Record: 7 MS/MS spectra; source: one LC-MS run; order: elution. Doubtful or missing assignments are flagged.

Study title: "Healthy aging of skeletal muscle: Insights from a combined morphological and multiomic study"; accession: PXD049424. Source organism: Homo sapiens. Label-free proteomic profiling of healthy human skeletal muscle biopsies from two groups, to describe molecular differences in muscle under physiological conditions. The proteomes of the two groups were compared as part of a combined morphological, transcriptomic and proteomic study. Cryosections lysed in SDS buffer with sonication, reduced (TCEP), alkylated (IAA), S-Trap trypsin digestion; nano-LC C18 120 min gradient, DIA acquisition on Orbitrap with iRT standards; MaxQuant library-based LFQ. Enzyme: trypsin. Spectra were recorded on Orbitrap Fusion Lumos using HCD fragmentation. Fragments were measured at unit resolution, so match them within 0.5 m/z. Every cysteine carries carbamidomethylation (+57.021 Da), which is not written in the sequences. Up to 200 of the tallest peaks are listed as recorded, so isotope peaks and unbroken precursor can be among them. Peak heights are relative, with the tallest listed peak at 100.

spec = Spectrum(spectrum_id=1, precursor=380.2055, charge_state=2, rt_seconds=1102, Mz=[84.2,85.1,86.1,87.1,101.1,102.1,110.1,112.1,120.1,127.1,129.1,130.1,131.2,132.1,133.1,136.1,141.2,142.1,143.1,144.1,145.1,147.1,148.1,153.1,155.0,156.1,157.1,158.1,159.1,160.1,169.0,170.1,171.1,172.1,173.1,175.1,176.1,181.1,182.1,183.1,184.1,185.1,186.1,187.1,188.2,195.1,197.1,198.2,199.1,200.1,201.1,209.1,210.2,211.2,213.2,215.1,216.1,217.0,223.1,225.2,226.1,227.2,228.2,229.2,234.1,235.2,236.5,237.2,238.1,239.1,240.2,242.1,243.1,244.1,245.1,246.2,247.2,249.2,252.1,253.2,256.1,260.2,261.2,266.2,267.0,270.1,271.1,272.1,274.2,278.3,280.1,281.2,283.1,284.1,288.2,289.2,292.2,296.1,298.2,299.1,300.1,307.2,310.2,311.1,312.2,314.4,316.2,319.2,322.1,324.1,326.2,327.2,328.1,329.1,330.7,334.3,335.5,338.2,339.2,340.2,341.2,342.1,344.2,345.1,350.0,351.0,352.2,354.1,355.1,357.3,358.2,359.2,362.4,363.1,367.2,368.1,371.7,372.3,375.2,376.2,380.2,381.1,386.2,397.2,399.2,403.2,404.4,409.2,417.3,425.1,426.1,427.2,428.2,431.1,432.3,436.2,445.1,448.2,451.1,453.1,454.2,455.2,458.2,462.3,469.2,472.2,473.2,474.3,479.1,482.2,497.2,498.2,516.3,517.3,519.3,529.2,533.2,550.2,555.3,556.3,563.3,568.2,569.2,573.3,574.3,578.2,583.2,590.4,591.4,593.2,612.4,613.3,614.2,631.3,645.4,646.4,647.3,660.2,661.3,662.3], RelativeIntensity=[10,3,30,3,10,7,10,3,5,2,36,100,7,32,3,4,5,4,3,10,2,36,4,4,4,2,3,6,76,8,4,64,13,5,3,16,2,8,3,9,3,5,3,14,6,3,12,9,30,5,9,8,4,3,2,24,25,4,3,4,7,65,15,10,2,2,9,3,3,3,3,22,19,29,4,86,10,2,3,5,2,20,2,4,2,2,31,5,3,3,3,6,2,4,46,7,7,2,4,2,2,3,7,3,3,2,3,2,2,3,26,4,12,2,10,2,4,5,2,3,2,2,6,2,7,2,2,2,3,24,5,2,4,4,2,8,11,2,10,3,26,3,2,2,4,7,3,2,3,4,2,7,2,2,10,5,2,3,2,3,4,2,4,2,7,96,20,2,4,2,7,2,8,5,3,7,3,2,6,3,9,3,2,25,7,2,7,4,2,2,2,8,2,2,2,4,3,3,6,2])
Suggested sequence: no confident match

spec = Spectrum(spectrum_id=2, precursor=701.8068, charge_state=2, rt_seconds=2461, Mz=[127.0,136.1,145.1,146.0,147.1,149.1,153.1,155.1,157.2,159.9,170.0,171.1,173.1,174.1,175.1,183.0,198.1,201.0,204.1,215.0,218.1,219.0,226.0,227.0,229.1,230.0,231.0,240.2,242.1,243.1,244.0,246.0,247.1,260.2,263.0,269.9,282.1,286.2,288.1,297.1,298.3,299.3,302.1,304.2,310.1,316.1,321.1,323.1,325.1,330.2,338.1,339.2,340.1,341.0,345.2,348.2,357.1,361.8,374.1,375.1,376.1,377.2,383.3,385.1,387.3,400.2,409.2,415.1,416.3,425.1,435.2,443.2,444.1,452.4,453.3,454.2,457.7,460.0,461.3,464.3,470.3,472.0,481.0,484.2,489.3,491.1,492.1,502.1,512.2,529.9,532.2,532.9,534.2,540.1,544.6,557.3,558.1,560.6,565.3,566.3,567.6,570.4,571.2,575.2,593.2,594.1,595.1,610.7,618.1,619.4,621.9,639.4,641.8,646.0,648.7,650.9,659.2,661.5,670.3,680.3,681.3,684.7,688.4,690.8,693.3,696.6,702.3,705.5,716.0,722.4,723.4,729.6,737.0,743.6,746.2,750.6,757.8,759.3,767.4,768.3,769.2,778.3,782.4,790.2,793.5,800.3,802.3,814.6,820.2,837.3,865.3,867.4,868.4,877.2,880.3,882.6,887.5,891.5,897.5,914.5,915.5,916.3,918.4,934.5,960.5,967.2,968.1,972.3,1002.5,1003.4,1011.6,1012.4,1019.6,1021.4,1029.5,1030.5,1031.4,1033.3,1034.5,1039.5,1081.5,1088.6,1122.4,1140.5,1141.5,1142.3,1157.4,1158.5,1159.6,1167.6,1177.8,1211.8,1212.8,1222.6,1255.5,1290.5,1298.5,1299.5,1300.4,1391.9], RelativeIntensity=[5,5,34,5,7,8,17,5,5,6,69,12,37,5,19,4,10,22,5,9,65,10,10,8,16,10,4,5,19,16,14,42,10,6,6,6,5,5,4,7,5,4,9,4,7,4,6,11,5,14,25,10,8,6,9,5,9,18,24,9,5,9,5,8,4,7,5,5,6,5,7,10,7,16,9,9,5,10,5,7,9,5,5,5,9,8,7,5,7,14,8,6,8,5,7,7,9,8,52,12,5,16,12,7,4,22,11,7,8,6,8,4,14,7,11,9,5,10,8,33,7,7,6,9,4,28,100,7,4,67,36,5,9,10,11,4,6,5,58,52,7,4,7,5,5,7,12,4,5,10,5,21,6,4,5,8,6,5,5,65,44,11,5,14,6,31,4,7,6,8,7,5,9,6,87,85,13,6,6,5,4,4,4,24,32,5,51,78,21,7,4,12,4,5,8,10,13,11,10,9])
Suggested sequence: NMQDFSDINYR (prob. 0.99)
What each peak is: y(8) (1029.5); a(2) (218.1); y(7) (914.5); y(6) (767.4); y(4) (565.3); y(9) (1157.4); y(7)+i (915.5); b(2) (246.0); y(5) (680.3); y(2) (338.1); b(3) (374.1); y(9)-NH3 (1140.5); y(1) (175.1); y(3) (452.4); b(2)-NH3 (229.1); y(4)+i (566.3); b(4) (489.3); b(3)-NH3 (357.1); y(5)+i (681.3); y(3)-NH3 (435.2); y(2)-NH3 (321.1); b(7)-H2O (820.2); y(7)-NH3 (897.5); immonium Y (136.1)

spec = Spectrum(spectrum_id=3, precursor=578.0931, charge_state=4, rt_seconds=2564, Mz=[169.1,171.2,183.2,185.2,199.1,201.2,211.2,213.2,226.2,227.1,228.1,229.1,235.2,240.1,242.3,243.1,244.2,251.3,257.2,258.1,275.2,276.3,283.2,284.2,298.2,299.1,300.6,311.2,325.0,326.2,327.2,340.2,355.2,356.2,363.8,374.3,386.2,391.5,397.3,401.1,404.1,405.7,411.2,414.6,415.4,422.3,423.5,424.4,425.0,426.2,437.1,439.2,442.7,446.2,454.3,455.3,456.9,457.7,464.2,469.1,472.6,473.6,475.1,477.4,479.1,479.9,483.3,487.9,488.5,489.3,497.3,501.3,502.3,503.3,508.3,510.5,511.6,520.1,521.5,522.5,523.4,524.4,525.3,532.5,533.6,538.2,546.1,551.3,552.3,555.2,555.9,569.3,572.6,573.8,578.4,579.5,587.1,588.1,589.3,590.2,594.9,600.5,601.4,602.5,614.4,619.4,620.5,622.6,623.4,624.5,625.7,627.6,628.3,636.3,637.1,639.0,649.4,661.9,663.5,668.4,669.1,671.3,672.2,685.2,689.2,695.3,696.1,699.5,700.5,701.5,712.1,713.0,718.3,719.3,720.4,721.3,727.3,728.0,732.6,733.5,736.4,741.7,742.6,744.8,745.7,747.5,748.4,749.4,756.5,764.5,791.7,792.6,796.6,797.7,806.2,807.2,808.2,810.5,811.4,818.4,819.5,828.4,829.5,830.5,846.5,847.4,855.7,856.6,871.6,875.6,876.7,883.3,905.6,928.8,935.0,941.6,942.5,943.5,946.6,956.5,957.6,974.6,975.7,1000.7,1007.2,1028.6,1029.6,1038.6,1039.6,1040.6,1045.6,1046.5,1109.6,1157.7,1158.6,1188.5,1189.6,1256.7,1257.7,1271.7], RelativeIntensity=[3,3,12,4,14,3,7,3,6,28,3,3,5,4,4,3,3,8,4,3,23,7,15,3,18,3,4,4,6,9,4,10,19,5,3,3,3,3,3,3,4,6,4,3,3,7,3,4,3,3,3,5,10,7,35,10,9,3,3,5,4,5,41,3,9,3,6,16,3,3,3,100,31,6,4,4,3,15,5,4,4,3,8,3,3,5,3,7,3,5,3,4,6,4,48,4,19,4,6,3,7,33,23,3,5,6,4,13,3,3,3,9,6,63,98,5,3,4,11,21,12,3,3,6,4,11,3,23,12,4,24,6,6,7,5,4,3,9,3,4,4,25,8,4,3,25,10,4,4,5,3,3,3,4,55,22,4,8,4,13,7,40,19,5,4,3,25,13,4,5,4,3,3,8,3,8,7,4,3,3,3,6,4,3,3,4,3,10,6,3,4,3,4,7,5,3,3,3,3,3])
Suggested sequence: KPEVPPVKVPEAPIEVVPEKK (prob. 0.99)
What each peak is: y(4) (501.3); b(12)^2 or b(18)^3 (636.3); b(15)^2 (806.2); y(7) (828.4); b(4) (454.3); y(5) (600.5); y(4)+i (502.3); b(7) (747.5); b(14)^2 (741.7); b(16)^2 (855.7); y(2) (275.2); y(6) (699.5); y(12)^2 (668.4); y(7)+i (829.5); b(3) (355.2); y(16)^3 (587.1); b(9)^2 (487.9); y(9)^2 (520.1); y(6)+i (700.5); y(9) (1038.6); b(4)+i (455.3); b(7)+i (748.4); y(13)^3 or b(9)-H2O^2 (479.1); y(20)^3 (728.0); b(12)-H2O^2 (627.6); y(8) (941.6); y(17)^2 (928.8); y(7)-H2O (810.5); b(5) (551.3); b(9) (974.6); b(2) (226.2); y(9)+i (1039.6); b(3)+i (356.2); b(8) (875.6); b(9)+i (975.7); b(5)+i (552.3)

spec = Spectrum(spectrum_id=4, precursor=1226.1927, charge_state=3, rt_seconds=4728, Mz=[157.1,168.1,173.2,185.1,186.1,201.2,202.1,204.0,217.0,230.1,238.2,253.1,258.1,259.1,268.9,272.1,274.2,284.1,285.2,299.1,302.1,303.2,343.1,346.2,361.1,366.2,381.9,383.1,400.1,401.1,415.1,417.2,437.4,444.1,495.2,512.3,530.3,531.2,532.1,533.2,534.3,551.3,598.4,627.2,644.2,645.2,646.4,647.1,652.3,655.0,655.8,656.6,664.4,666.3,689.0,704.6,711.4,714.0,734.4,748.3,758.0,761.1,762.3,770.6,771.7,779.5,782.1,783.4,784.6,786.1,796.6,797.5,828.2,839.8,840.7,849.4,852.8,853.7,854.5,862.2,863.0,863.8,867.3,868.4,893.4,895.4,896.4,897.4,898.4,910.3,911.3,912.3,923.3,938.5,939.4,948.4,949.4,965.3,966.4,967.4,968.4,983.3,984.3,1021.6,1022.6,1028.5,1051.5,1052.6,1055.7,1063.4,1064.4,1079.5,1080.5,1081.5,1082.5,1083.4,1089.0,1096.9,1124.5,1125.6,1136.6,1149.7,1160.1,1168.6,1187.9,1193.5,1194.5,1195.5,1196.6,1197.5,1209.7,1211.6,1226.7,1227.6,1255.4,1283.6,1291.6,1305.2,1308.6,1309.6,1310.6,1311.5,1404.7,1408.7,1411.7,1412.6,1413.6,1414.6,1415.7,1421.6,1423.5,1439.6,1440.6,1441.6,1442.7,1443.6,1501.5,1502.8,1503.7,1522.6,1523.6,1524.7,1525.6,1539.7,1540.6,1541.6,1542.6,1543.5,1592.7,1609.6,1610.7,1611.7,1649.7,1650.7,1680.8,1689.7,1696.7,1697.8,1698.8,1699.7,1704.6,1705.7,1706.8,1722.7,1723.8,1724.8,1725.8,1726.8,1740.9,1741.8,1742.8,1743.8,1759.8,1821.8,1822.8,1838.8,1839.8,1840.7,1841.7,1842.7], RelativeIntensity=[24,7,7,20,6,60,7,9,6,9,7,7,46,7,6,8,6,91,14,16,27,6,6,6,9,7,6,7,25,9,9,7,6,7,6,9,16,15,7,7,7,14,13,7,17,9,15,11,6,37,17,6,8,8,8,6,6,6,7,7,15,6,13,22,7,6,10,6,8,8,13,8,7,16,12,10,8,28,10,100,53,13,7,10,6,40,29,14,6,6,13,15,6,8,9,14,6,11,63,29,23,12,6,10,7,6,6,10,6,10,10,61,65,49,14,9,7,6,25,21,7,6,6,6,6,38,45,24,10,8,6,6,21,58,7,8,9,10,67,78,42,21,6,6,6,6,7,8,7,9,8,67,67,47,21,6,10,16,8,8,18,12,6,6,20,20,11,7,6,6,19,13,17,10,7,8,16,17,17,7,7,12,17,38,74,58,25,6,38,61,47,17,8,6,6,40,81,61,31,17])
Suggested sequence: unidentified

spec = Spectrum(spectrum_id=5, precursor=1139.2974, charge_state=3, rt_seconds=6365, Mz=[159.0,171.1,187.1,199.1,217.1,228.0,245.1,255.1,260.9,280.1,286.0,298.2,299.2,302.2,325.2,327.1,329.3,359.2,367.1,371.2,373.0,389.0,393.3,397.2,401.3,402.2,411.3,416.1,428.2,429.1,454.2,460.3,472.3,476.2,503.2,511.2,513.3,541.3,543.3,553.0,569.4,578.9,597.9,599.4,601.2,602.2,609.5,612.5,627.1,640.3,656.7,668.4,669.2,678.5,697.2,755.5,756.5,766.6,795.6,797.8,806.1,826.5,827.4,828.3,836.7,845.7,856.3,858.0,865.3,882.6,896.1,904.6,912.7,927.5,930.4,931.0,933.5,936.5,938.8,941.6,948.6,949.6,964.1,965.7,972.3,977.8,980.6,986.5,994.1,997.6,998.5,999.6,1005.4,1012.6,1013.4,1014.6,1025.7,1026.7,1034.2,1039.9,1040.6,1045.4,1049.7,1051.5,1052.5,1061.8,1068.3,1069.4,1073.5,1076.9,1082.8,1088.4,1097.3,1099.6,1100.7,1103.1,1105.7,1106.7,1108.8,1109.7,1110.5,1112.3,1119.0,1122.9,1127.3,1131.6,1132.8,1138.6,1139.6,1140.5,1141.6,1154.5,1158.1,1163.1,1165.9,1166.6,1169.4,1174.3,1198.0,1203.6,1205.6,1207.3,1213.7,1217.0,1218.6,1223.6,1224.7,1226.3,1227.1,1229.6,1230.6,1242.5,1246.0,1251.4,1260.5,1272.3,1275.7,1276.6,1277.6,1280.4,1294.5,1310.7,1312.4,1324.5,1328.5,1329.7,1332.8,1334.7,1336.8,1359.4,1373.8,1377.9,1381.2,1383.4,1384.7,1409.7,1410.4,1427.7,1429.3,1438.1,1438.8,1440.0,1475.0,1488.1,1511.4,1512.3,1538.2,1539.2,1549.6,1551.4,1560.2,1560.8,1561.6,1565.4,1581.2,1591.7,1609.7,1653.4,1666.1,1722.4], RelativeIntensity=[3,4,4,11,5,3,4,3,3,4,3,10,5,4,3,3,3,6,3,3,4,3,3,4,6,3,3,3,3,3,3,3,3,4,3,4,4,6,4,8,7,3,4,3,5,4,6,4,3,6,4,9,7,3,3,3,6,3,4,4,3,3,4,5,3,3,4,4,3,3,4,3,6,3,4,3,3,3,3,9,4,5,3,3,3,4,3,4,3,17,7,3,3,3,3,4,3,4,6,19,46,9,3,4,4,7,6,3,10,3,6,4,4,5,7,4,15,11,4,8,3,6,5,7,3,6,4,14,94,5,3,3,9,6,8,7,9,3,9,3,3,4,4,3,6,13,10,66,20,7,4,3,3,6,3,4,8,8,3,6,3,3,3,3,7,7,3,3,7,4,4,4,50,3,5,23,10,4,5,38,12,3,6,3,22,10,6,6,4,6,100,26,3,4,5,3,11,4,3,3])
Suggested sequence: TPVPFGGPLVGGTFPRPGTPFIPEPLSGLELLR (prob. 0.99)
What each peak is: y(30)^2 (1560.2); y(23)^2 (1226.3); y(26)^2 (1381.2); b(21)^2 (1040.6); y(28)^2 (1438.1); y(27)^2 (1409.7); y(29)^2 (1511.4); y(9) (997.6); y(32)^3 (1105.7); y(11) (1223.6); y(31)^2 (1609.7); b(2) (199.1); b(3) (298.2); y(31)^3 (1073.5); y(11)+i (1224.7); y(22)^2 (1198.0); y(19)^2 (1045.4); y(21)^2 (1169.4); y(10)-NH3 or y(20)-H2O^2 (1109.7); y(9)+i (998.5); y(12) (1336.8); y(3) (401.3); b(10) (965.7); b(6) (599.4)

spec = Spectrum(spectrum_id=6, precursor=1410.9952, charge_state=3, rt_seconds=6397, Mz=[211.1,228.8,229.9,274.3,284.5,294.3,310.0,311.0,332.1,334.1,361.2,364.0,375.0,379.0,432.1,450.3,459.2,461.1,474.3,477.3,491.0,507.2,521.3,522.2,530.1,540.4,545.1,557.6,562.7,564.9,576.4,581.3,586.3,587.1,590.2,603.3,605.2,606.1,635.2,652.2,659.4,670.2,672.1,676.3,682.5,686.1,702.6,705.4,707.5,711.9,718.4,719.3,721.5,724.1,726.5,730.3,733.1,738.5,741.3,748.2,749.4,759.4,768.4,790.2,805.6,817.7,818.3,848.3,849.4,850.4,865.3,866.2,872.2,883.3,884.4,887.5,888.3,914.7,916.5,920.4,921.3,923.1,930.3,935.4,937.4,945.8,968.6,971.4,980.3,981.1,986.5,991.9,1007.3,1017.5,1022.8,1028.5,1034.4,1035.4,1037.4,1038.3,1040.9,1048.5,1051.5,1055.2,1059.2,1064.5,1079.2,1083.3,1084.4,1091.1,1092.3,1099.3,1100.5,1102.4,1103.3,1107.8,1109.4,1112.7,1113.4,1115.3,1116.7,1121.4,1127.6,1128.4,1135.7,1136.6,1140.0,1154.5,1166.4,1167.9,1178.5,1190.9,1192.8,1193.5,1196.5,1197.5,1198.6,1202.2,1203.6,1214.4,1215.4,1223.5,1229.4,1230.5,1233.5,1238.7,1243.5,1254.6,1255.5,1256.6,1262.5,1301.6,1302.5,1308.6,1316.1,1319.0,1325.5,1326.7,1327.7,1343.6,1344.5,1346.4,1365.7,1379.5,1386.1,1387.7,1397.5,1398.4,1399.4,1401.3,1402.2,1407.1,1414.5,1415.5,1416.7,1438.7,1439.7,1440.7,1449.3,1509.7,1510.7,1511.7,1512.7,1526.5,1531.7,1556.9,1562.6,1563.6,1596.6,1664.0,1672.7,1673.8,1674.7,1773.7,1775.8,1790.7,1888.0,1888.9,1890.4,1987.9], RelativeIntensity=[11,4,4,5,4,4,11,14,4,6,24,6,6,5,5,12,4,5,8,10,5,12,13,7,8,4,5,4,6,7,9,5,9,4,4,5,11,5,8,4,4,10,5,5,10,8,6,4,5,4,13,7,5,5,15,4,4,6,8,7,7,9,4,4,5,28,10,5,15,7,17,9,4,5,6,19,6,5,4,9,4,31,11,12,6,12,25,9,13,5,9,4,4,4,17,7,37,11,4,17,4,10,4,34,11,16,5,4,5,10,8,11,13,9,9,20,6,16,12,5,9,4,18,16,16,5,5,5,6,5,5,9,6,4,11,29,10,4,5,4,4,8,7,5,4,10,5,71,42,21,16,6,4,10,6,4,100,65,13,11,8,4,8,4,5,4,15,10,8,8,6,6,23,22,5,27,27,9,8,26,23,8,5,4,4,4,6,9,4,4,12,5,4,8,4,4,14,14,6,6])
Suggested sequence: NPVYEDFDFSEAPM[Oxidation]FTQPLVNTYAIAGYNATLNCSVR (prob. 0.90)
What each peak is: y(12) (1325.5); y(11) (1254.6); y(12)+i (1326.7); y(11)+i (1255.5); y(9) (1034.4); y(10) (1197.5); y(13)+i (1439.7); y(13) (1438.7); y(14) (1509.7); y(3) (361.2); y(14)+i (1510.7); b(12) (1414.5); b(12)+i (1415.5); y(16)^2 (887.5); b(7) (865.3); y(7) (849.4); b(12)-NH3 or b(24)^2 (1397.5); b(3) (311.0); b(6) (718.4); b(8) (980.3); y(4) (521.3); y(15) (1672.7); b(10)-H2O (1196.5); b(11) (1343.6); y(9)+i (1035.4); y(20)^2 or a(9) (1099.3); y(10)+i (1198.6); y(12)-NH3 (1308.6); y(8) (920.4); b(7)+i (866.2); y(16) (1773.7); b(4) (474.3); b(11)+i (1344.5); y(5) (635.2); b(21)^2 (1229.4); y(7)+i (850.4); b(6)+i (719.3); b(9)-H2O (1109.4); b(7)-NH3 (848.3); b(5) (603.3); y(15)+i (1673.8); b(10) (1214.4); y(6)-H2O (730.3); y(8)+i (921.3)

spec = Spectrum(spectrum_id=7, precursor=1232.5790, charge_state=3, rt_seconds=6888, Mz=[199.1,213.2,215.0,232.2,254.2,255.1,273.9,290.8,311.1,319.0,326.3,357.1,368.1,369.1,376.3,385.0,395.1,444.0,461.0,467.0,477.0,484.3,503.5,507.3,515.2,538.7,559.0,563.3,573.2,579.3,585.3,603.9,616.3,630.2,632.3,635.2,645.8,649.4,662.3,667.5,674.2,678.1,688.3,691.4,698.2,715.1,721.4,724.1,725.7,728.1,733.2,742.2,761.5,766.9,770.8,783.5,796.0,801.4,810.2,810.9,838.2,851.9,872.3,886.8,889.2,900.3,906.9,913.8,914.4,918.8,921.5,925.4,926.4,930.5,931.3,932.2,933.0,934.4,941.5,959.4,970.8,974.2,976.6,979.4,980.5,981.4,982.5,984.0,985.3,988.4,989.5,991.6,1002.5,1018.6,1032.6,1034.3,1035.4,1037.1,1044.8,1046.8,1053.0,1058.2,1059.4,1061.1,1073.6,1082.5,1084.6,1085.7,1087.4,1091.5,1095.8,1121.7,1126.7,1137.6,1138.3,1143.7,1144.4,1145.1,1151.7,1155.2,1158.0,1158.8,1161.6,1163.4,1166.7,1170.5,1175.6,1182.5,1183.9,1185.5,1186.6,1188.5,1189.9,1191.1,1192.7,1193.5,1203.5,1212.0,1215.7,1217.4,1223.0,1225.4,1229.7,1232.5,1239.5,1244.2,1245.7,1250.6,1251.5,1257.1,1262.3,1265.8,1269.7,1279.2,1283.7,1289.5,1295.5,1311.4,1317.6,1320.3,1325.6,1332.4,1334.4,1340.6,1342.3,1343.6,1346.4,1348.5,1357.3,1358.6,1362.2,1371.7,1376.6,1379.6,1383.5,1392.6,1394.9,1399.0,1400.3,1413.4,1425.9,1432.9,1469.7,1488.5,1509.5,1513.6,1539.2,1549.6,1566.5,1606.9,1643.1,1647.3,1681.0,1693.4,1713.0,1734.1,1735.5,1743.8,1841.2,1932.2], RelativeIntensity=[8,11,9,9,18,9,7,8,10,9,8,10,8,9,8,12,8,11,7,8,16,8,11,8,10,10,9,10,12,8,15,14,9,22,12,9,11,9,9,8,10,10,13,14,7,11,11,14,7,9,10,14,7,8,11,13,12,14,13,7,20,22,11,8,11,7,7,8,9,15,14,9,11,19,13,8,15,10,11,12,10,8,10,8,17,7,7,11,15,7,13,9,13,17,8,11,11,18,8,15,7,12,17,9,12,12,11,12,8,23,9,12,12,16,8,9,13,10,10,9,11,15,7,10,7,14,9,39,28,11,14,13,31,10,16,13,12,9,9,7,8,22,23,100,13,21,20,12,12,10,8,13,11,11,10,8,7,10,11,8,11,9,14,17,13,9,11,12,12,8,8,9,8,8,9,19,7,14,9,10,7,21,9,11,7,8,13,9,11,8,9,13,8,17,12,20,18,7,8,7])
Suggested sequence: unassigned